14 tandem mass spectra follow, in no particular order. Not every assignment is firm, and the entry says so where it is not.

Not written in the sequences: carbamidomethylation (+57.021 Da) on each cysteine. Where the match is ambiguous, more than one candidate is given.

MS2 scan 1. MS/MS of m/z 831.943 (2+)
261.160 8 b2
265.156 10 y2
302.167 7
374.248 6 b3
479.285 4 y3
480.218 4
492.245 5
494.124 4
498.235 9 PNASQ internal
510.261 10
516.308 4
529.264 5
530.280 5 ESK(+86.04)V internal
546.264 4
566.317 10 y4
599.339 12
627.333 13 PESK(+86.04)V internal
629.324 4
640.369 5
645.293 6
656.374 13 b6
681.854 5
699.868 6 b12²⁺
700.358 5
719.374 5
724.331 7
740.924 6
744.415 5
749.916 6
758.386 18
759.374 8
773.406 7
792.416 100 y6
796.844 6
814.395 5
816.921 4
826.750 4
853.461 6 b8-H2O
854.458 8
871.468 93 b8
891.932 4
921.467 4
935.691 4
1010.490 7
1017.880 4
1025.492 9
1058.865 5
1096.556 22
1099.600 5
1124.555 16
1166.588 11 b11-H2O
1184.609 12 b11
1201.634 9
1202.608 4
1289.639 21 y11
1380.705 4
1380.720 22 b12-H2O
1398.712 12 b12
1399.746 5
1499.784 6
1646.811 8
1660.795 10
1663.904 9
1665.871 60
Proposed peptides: {"FLIPNASQPESK(+86.04)VF": "high"}

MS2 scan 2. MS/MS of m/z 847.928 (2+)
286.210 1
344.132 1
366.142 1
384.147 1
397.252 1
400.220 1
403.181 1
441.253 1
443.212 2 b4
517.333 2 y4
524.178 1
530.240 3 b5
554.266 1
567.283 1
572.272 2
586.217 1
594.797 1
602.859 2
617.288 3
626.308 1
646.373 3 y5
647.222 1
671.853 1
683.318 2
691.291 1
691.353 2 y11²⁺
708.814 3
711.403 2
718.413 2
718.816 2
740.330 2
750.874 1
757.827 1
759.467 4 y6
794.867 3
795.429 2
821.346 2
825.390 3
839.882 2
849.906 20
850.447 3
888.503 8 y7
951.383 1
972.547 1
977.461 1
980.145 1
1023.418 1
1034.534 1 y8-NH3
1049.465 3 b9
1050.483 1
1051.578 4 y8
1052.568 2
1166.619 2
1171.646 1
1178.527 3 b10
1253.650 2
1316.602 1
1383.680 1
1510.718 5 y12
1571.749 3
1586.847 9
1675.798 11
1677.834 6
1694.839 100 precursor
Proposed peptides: {"ALEESNYELEGK(+72.02)IK": "low", "ALEESNYELEGKIK(+72.02)": "very low"}
The peaks do not settle the modification site.

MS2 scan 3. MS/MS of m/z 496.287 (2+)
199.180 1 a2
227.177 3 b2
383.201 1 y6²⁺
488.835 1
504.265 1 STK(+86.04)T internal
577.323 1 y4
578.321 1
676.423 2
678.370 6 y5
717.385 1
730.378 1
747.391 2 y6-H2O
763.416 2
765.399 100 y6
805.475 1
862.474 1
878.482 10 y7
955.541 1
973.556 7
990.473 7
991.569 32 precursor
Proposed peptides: {"LISTK(+86.04)TDK": "moderate", "LISTKTDK(+86.04)": "very low"}
The peaks do not settle the modification site.

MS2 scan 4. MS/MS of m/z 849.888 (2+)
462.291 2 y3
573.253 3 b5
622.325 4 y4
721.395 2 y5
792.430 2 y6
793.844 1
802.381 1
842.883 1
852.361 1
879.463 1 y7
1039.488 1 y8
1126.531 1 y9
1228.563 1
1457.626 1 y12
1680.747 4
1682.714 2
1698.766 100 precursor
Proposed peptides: {"LQDDTSCSAVCK(+86.04)TK": "low"}

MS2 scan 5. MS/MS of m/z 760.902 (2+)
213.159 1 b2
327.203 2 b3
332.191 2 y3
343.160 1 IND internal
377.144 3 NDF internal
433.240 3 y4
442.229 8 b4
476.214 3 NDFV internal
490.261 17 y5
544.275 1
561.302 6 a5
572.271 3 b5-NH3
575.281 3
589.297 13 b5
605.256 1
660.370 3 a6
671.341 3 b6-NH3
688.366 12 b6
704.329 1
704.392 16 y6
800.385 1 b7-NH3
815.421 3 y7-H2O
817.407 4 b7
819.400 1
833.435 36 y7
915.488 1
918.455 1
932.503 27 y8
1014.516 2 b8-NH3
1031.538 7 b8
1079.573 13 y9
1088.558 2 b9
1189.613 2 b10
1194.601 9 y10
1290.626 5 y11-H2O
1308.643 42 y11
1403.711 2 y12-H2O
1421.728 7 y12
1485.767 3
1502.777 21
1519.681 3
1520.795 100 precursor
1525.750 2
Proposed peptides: {"VINDFVEK(+86.04)GTQGK": "high"}

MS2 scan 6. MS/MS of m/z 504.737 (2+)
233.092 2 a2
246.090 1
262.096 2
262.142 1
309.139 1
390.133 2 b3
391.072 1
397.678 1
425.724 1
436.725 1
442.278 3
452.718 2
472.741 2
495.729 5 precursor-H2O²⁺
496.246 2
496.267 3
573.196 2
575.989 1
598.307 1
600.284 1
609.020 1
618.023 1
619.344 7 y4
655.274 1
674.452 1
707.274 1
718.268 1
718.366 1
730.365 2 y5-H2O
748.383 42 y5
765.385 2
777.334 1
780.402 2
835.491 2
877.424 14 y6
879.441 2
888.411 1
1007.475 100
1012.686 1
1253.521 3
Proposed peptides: {"MEEETK(+86.04)R": "high"}

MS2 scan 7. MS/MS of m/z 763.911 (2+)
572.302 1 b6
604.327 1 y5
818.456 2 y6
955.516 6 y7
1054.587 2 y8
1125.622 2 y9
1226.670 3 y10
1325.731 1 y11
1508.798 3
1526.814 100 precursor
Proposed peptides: {"SNVTAVHK(+86.04)ANIMR": "high"}

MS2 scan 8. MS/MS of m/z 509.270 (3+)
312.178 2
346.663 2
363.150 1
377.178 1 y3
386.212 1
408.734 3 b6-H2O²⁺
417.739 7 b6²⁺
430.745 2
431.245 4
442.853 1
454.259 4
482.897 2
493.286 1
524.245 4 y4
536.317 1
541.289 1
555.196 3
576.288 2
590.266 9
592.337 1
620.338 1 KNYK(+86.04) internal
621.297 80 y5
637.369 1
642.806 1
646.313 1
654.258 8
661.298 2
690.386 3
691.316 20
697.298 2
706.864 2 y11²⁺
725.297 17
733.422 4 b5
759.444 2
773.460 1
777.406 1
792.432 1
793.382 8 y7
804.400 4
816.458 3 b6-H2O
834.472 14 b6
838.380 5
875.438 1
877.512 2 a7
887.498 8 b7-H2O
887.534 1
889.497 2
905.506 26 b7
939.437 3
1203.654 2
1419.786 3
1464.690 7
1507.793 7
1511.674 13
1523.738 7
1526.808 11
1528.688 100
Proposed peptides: {"IKNYK(+86.04)TAPFDSR": "high"}

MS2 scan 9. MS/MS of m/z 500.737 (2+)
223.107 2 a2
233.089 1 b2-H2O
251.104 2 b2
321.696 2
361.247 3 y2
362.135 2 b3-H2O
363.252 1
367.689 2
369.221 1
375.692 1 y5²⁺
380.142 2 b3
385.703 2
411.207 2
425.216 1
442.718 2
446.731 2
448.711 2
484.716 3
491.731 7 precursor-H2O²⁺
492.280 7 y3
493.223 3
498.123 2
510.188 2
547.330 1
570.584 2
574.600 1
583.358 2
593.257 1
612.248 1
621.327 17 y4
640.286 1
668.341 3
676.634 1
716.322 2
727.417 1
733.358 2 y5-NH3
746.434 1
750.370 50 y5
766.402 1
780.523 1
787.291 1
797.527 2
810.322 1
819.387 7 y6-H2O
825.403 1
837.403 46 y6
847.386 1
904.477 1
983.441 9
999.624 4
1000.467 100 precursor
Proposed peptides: {"YSEEMK(+86.04)K": "moderate", "YSEEMKK(+86.04)": "very low"}
The peaks do not settle the modification site.

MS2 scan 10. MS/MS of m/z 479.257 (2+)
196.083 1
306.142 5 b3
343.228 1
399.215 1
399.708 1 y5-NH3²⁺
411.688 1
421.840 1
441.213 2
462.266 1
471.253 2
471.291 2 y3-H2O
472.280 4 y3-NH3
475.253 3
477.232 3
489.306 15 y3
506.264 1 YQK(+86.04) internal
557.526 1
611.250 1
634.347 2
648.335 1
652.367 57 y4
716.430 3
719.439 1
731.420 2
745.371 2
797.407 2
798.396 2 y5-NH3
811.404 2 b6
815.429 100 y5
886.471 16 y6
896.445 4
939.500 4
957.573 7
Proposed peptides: {"AAYYQK(+86.04)K": "high"}

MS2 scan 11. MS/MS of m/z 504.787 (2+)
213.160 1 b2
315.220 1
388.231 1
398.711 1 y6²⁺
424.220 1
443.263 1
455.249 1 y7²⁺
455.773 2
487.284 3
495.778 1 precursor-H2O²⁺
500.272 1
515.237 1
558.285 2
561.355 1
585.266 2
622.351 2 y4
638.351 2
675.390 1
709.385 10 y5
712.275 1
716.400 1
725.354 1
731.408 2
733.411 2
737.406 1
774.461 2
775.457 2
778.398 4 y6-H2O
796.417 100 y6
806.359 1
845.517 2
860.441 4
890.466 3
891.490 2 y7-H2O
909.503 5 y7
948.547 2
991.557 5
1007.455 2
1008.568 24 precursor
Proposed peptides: {"VISSFK(+86.04)NK": "moderate", "VISSFKNK(+86.04)": "very low"}
The peaks do not settle the modification site.

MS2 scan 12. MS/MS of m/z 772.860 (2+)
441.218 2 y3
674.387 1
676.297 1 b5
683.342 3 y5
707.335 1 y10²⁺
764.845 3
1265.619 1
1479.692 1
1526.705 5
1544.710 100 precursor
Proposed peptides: {"MEK(+86.04)NSWELHER": "very low"}

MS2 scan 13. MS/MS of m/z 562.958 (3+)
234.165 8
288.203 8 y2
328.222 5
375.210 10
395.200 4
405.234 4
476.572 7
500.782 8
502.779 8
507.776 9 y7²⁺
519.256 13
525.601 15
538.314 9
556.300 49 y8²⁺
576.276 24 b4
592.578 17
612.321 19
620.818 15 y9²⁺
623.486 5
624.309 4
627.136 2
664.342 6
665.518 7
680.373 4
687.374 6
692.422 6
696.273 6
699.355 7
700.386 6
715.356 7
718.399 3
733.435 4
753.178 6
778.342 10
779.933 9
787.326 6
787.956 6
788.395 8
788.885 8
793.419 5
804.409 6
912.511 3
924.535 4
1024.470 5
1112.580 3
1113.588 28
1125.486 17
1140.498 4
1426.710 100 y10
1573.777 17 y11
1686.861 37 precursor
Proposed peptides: {"LFWEPM(+15.99)K(+86.04)IHDIR": "high"}

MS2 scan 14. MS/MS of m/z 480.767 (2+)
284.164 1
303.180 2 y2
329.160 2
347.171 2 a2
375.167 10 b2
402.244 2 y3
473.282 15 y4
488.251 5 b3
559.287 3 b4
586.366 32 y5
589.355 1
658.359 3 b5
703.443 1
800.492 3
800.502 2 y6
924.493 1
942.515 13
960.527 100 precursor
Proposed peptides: {"CK(+86.04)LAVQR": "high"}

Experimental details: Sampled organism(s): Mus musculus. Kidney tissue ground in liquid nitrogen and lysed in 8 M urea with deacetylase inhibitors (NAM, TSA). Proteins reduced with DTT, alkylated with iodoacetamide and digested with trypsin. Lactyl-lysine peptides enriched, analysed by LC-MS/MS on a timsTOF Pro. The digestion used trypsin. The mass spectrometer used for acquisition was timsTOF Pro. These are deconvoluted peaks, so an ion of higher charge, the precursor included, can appear at its 1+ m/z.